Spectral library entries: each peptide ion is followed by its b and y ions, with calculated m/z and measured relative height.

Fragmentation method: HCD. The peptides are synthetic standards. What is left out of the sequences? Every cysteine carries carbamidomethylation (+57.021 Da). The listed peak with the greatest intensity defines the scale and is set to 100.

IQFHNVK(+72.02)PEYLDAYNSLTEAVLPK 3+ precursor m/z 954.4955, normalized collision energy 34
{147.1128, 9} <y1+>
{242.1499, 7} <b2+>
{244.1656, 62} <y2+>
{357.2496, 27} <y3+>
{389.2183, 1} <b3+>
{456.3181, 5} <y4+>
{470.2560, 6} <b7++>
{518.7823, 3} <b8++>
{526.2772, 8} <b4+>
{527.3552, 8} <y5+>
{583.3036, 10} <b9++>
{640.3202, 17} <b5+>
{656.3978, 6} <y6+>
{664.8353, 8} <b10++>
{721.3774, 3} <b11++>
{739.3886, 35} <b6+>
{757.4454, 17} <y7+>
{814.4094, 3} <b13++>
{870.5295, 19} <y8+>
{939.5047, 100} <b7+>
{957.5615, 13} <y9+>
{1036.5575, 3} <b8+>
{1071.6045, 20} <y10+>
{1165.6000, 18} <b9+>
{1234.6677, 14} <y11+>
{1305.7048, 6} <y12+>
{1328.6633, 10} <b10+>
{1420.7318, 10} <y13+>
{1441.7474, 5} <b11+>
{1533.8159, 4} <y14+>
{1556.7744, 3} <b12+>
{1627.8115, 3} <b13+>
{1790.8748, 2} <b14+>

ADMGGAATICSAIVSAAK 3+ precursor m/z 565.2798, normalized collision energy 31
{145.0972, 5} <y3++>
{147.1128, 27} <y1+>
{187.0713, 64} <b2+>
{218.1499, 29} <y2+>
{289.1870, 21} <y3+>
{294.6894, 1} <y6++>
{318.1118, 13} <b3+>
{373.7240, 2} <y8++>
{375.1333, 4} <b4+>
{376.2191, 62} <y4+>
{432.1548, 14} <b5+>
{453.7393, 13} <y9++>
{475.2875, 63} <y5+>
{503.1919, 17} <b6+>
{510.2813, 4} <y10++>
{560.8052, 2} <y11++>
{574.2289, 24} <b7+>
{588.3715, 71} <y6+>
{631.8423, 6} <y13++>
{659.4086, 45} <y7+>
{660.3530, 2} <y14++>
{675.2767, 40} <b8+>
{746.4407, 100} <y8+>
{754.3840, 9} <y16++>
{788.3607, 7} <b9+>
{906.4713, 96} <y9+>
{948.3914, 1} <b10+>
{1019.5554, 14} <y10+>
{1120.6030, 8} <y11+>
{1191.6401, 2} <y12+>
{1262.6772, 1} <y13+>

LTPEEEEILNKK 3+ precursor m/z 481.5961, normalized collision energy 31
{147.1128, 46} <y1+>
{195.1290, 1} <y3++>
{215.1390, 45} <b2+>
{275.2078, 6} <y2+>
{308.2130, 6} <y5++>
{312.1918, 1} <b3+>
{389.2507, 14} <y3+>
{441.2344, 3} <b4+>
{501.7769, 2} <y8++>
{502.3347, 19} <y4+>
{566.2982, 7} <y9++>
{570.2770, 1} <b5+>
{614.8246, 100} <y10++>
{615.4188, 6} <y5+>
{665.3484, 4} <y11++>
{744.4614, 5} <y6+>
{873.5040, 8} <y7+>
{1002.5466, 11} <y8+>
{1131.5892, 7} <y9+>

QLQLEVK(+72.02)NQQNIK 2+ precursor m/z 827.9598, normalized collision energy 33
{147.1128, 92} <y1+>
{242.1499, 88} <b2+>
{370.2085, 34} <b3+>
{374.2398, 100} <y3+>
{483.2926, 25} <b4+>
{612.3351, 37} <b5+>
{641.3435, 19} <b10++>
{711.4036, 22} <b6+>

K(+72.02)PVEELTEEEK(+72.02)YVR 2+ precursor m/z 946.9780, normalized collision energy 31
{175.1190, 35} <y1+>
{274.1874, 11} <y2+>
{298.1761, 40} <b2+>
{397.2445, 100} <b3+>
{435.2344, 1} <b7++>
{437.2507, 23} <y3+>
{526.2871, 25} <b4+>
{637.3668, 13} <y4+>
{655.3297, 19} <b5+>
{684.3381, 1} <y10++>
{728.8563, 2} <b11++>
{766.4094, 16} <y5+>
{768.4138, 15} <b6+>
{798.3936, 1} <y12++>
{846.9200, 19} <y13++>
{869.4615, 4} <b7+>
{895.4520, 20} <y6+>
{998.5041, 2} <b8+>
{1024.4945, 24} <y7+>
{1125.5422, 63} <y8+>
{1127.5466, 6} <b9+>
{1238.6263, 32} <y9+>
{1256.5892, 4} <b10+>
{1367.6689, 33} <y10+>
{1456.7053, 2} <b11+>
{1496.7115, 41} <y11+>
{1595.7799, 24} <y12+>
{1619.7687, 1} <b12+>
{1692.8326, 12} <y13+>
{1718.8370, 1} <b13+>

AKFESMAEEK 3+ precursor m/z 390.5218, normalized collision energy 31
{147.1128, 44} <y1+>
{200.1394, 9} <b2+>
{203.1026, 2} <y3++>
{238.6212, 4} <y4++>
{276.1554, 37} <y2+>
{282.1448, 3} <b5++>
{347.6574, 1} <y6++>
{347.6651, 1} <b6++>
{383.1836, 2} <b7++>
{405.1980, 15} <y3+>
{476.2351, 100} <y4+>
{512.2262, 1} <b9++>
{549.7604, 1} <y9++>
{563.2824, 15} <b5+>
{607.2756, 20} <y5+>
{694.3076, 11} <y6+>
{694.3229, 11} <b6+>
{765.3600, 1} <b7+>
{823.3502, 2} <y7+>
{970.4186, 1} <y8+>

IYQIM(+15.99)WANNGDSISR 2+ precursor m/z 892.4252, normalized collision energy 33
{175.1190, 87} <y1+>
{262.1510, 21} <y2+>
{277.1547, 29} <b2+>
{405.2133, 74} <b3+>
{462.2671, 55} <y4+>
{518.2973, 15} <b4+>
{634.3155, 21} <y6+>
{748.3584, 25} <y7+>
{862.4013, 76} <y8+>
{933.4385, 84} <y9+>
{1119.5178, 100} <y10+>
{1266.5531, 36} <y11+>
{1379.6372, 15} <y12+>

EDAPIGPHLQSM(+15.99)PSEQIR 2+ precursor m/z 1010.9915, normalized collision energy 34
{175.1190, 56} <y1+>
{245.0768, 23} <b2+>
{288.2030, 13} <y2+>
{316.1139, 25} <b3+>
{413.1667, 16} <b4+>
{416.2616, 18} <y3+>
{671.3326, 18} <y11++>
{719.8590, 28} <y12++>
{729.3890, 100} <y6+>
{748.3698, 28} <y13++>
{817.3839, 29} <b8+>
{853.4382, 48} <y15++>
{888.9567, 38} <y16++>
{930.4680, 28} <b9+>
{963.4564, 24} <y8+>
{1058.5265, 23} <b10+>
{1091.5150, 38} <y9+>
{1204.5990, 36} <y10+>
{1438.7107, 33} <y12+>
{1495.7322, 19} <y13+>

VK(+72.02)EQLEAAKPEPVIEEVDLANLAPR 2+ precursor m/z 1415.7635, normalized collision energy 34
{175.1190, 45} <y1+>
{300.1918, 53} <b2+>
{429.2344, 34} <b3+>
{670.3770, 36} <b5+>
{754.4570, 47} <y7+>
{941.4938, 35} <b8+>
{1535.8428, 28} <y14+>
{1761.9381, 100} <y16+>

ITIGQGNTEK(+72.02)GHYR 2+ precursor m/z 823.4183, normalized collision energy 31
{175.1190, 100} <y1+>
{215.1390, 45} <b2+>
{328.2231, 2} <b3+>
{338.1823, 40} <y2+>
{385.2445, 10} <b4+>
{475.2412, 9} <y3+>
{532.2626, 45} <y4+>
{567.2703, 5} <y9++>
{659.8104, 49} <y11++>
{716.3524, 34} <y12++>
{732.3787, 22} <y5+>
{766.8762, 52} <y13++>
{861.4213, 23} <y6+>
{962.4690, 22} <y7+>
{1076.5120, 17} <y8+>
{1114.5739, 5} <b10+>
{1133.5334, 89} <y9+>
{1261.5920, 31} <y10+>
{1308.6543, 6} <b12+>
{1318.6134, 63} <y11+>
{1431.6975, 25} <y12+>
{1532.7452, 7} <y13+>

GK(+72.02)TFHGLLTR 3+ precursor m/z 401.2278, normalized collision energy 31
{175.1190, 26} <y1+>
{195.1290, 1} <y3++>
{251.6710, 1} <y4++>
{258.1448, 18} <b2+>
{276.1666, 10} <y2+>
{280.1818, 1} <y5++>
{322.1635, 3} <b5++>
{348.7112, 100} <y6++>
{350.6743, 2} <b6++>
{359.1925, 5} <b3+>
{389.2507, 19} <y3+>
{407.2163, 1} <b7++>
{422.2454, 13} <y7++>
{463.7584, 7} <b8++>
{472.7693, 43} <y8++>
{502.3347, 10} <y4+>
{506.2609, 2} <b4+>
{559.3562, 62} <y5+>
{572.8273, 4} <y9++>
{643.3198, 1} <b5+>
{696.4152, 24} <y6+>
{700.3413, 2} <b6+>
{813.4254, 1} <b7+>
{843.4835, 1} <y7+>
{926.5094, 1} <b8+>
{944.5312, 1} <y8+>

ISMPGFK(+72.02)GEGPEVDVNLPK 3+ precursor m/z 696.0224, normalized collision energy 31
{147.1128, 47} <y1+>
{201.1234, 83} <b2+>
{244.1656, 100} <y2+>
{285.6841, 2} <y5++>
{332.1638, 9} <b3+>
{343.1976, 4} <y6++>
{357.2496, 21} <y3+>
{392.7318, 4} <y7++>
{457.2531, 2} <y8++>
{471.2926, 35} <y4+>
{505.7795, 10} <y9++>
{570.3610, 10} <y5+>
{627.3223, 9} <y12++>
{633.3065, 10} <b6+>
{685.3879, 34} <y6+>
{701.3396, 3} <b13++>
{784.4564, 25} <y7+>
{808.3873, 1} <b15++>
{833.4226, 8} <b7+>
{877.9516, 18} <y16++>
{913.4989, 8} <y8+>
{943.4719, 3} <y17++>
{1010.5517, 17} <y9+>
{1019.4866, 1} <b9+>
{1067.5731, 22} <y10+>
{1076.5081, 3} <b10+>
{1253.6372, 7} <y12+>

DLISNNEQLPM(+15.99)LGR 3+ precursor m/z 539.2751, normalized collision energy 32
{175.1190, 26} <y1+>
{229.1183, 40} <b2+>
{232.1404, 8} <y2+>
{295.1600, 35} <y5++>
{342.2024, 9} <b3+>
{345.2245, 7} <y3+>
{429.2344, 18} <b4+>
{492.2599, 5} <y4+>
{589.3126, 100} <y5+>
{657.3203, 8} <b6+>
{702.3967, 23} <y6+>
{786.3629, 6} <b7+>
{830.4553, 13} <y7+>
{914.4214, 1} <b8+>
{959.4979, 5} <y8+>
{1027.5055, 1} <b9+>
{1073.5408, 1} <y9+>
{1124.5582, 1} <b10+>

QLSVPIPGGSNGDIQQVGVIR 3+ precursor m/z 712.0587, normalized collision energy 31
{175.1190, 91} <y1+>
{242.1499, 42} <b2+>
{288.2030, 45} <y2+>
{329.1819, 40} <b3+>
{387.2714, 5} <y3+>
{428.2504, 36} <b4+>
{444.2929, 55} <y4+>
{525.3031, 7} <b5+>
{543.3613, 37} <y5+>
{599.8306, 27} <y11++>
{638.3872, 2} <b6+>
{643.3466, 7} <y12++>
{671.4199, 67} <y6+>
{671.8573, 65} <y13++>
{700.3680, 65} <y14++>
{748.8944, 100} <y15++>
{799.4785, 54} <y7+>
{912.5625, 17} <y8+>
{1003.5551, 6} <y20++>
{1027.5895, 8} <y9+>
{1084.6110, 23} <y10+>
{1198.6538, 9} <y11+>
{1285.6859, 3} <y12+>
{1342.7074, 13} <y13+>
{1399.7288, 2} <y14+>
{1463.7489, 5} <b15+>
{1496.7816, 4} <y15+>